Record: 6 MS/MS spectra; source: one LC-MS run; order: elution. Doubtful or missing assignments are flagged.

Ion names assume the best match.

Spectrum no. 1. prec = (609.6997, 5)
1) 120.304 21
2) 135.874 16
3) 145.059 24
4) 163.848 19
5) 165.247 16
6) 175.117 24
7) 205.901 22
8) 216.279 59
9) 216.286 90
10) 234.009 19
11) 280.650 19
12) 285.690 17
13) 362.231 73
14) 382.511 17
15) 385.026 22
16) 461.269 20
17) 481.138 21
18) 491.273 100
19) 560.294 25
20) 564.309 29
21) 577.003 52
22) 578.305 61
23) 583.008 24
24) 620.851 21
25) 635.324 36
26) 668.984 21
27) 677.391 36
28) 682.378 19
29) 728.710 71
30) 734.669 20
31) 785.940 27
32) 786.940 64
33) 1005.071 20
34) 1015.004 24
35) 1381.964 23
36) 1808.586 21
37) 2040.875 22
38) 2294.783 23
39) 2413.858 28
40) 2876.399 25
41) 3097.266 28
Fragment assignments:
- 175.117: y1
- 362.231: b1
- 461.269: y5²⁺
- 491.273: b2
- 560.294: b3-H2O
- 564.309: y7-H3PO4²⁺
- 578.305: b3
- 620.851: y8-H3PO4²⁺
- 635.324: b4
- 677.391: y9-H3PO4²⁺
Candidate: [TMTpro]-GESGQSTNREQDLLS[Phospho]HEQK[TMTpro]GR
Estimated probability: 90%
Protein match: Semenogelin-1 (SEMG1, P04279); Protein's organism: Homo sapiens

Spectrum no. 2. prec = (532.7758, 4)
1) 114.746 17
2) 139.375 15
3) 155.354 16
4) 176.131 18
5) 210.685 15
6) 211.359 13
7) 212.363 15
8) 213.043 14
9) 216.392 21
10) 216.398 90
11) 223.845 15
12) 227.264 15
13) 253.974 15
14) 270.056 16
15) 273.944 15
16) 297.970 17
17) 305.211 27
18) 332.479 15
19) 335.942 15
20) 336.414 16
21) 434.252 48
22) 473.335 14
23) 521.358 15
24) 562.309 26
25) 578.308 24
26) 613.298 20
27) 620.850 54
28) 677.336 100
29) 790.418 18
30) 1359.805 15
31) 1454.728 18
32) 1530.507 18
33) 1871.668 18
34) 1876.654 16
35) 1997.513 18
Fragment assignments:
- 305.211: tag ion
- 434.252: b1
- 562.309: b2
- 613.298: y7²⁺
- 620.850: y8-H3PO4²⁺
- 677.336: b3
- 790.418: b4
Candidate: [TMTpro]-EQDLLS[Phospho]HEQK[TMTpro]GR
Estimated probability: 90%
Protein match: Semenogelin-1 (SEMG1, P04279); Protein's organism: Homo sapiens

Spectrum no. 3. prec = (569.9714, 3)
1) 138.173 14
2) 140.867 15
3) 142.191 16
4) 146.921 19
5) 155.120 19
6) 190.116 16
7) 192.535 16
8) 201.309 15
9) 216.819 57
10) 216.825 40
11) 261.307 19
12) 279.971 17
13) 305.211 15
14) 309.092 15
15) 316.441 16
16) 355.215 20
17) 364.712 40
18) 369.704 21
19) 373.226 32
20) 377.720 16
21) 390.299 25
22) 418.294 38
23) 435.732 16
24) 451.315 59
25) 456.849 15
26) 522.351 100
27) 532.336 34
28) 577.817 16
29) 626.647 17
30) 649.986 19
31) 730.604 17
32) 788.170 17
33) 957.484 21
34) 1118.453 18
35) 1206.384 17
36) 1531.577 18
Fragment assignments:
- 390.299: a1
- 418.294: b1
- 451.315: y1
- 522.351: y2
- 532.336: b2
Candidate: [TMTpro]-INAS[Phospho]TDSLAK[TMTpro]
Estimated probability: 40%
Other possibilities: [TMTpro]-INASTDS[Phospho]LAK[TMTpro], probability 25%; [TMTpro]-INAST[Phospho]DSLAK[TMTpro], probability 25%
Same sequence; the site is what is uncertain.
Protein match: A-kinase anchor protein 4 (AKAP4, Q5JQC9); Protein's organism: Homo sapiens

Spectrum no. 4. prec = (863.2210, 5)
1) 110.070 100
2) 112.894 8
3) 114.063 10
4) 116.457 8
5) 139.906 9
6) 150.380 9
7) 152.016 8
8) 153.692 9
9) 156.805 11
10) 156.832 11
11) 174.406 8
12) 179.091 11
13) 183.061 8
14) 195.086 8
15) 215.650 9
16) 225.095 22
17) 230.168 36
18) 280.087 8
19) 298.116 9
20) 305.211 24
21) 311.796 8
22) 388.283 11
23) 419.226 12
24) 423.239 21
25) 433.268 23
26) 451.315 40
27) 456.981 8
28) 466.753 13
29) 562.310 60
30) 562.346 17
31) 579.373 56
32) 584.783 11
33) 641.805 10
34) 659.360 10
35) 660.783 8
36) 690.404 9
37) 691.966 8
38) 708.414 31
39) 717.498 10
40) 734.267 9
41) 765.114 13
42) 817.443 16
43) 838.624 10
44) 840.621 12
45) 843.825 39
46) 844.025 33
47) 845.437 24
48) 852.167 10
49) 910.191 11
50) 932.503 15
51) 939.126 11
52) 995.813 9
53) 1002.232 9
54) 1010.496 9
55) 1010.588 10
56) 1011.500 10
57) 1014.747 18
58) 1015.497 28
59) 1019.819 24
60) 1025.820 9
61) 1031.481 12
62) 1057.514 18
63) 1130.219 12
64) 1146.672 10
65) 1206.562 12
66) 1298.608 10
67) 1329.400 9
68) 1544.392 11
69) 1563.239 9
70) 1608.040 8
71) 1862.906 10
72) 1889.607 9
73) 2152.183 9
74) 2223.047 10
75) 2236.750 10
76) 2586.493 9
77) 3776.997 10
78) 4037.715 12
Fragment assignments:
- 110.070: Imm-H
- 305.211: tag ion
- 423.239: y4²⁺
- 433.268: b1
- 451.315: y1
- 466.753: y5²⁺
- 562.310: b2
- 562.346: y2-NH3
- 579.373: y2
- 584.783: b7²⁺
- 641.805: b8²⁺
- 659.360: b3
- 690.404: y3-H2O
- 708.414: y3
- 817.443: a4
- 845.437: b4
- 932.503: y5
Candidate: [TMTpro]-QEPWHGENAK[TMTpro]GES[Phospho]GQSTNREQDLLSHEQK[TMTpro]
Estimated probability: 35%
Other possibilities: [TMTpro]-QEPWHGENAK[TMTpro]GESGQS[Phospho]TNREQDLLSHEQK[TMTpro], probability 30%; [TMTpro]-QEPWHGENAK[TMTpro]GESGQST[Phospho]NREQDLLSHEQK[TMTpro], probability 20%
Same sequence; the site is what is uncertain.
Protein match: Semenogelin-1 (SEMG1, P04279); Protein's organism: Homo sapiens

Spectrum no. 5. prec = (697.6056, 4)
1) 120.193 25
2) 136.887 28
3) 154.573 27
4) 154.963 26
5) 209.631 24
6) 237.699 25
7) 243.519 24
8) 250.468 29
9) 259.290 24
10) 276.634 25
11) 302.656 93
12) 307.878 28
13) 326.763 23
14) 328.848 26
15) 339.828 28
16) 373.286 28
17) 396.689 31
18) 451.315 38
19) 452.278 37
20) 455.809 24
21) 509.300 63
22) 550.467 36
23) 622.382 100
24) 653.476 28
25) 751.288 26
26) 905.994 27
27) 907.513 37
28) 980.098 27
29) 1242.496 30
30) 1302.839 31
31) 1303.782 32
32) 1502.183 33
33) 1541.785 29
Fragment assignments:
- 451.315: y1
- 452.278: b1
- 509.300: b2
- 622.382: b3
- 907.513: b6
Candidate: [TMTpro]-FGIVEGLM[Oxidation]TTVHSY[Phospho]TATQK[TMTpro]
Estimated probability: 35%
Other possibilities: [TMTpro]-FGIVEGLM[Oxidation]TTVHSYT[Phospho]ATQK[TMTpro], probability 15%; [TMTpro]-FGIVEGLM[Oxidation]TTVHSYTAT[Phospho]QK[TMTpro], probability 15%; [TMTpro]-FGIVEGLM[Oxidation]TTVHS[Phospho]YTATQK[TMTpro], probability 10%; something else, probability 25%
Same sequence; the site is what is uncertain.

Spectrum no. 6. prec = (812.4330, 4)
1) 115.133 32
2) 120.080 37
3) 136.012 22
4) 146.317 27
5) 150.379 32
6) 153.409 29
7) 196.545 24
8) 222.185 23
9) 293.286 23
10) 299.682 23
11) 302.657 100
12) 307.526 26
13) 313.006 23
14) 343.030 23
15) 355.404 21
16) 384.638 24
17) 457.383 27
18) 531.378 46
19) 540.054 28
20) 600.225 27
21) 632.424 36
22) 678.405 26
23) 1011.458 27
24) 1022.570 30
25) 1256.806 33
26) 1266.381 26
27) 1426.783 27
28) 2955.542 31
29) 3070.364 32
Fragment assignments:
- 120.080: Imm-F
- 531.378: b2
- 632.424: b3
- 1022.570: b6
Candidate: [TMTpro]-ILTFDQLALDS[Phospho]PK[TMTpro]GC[Carbamidomethyl]GTVLLSGPR
Estimated probability: 35%
Other possibilities: [TMTpro]-ILTFDQLALDSPK[TMTpro]GC[Carbamidomethyl]GTVLLS[Phospho]GPR, probability 20%; [TMTpro]-ILTFDQLALDSPK[TMTpro]GC[Carbamidomethyl]GT[Phospho]VLLSGPR, probability 10%; something else, probability 35%
Same sequence; the site is what is uncertain.

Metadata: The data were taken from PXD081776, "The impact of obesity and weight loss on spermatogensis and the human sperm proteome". The sample was taken from Homo sapiens. Sonication, trypsin digestion (S-trap), TMTpro labelling with global internal standard, Fe(III)-NTA phosphopeptide enrichment, high-pH fractionation, nanoLC (180 min gradient) on Q Exactive HF-X. Enzyme used for proteolysis: trypsin. Precursor fragmentation: HCD.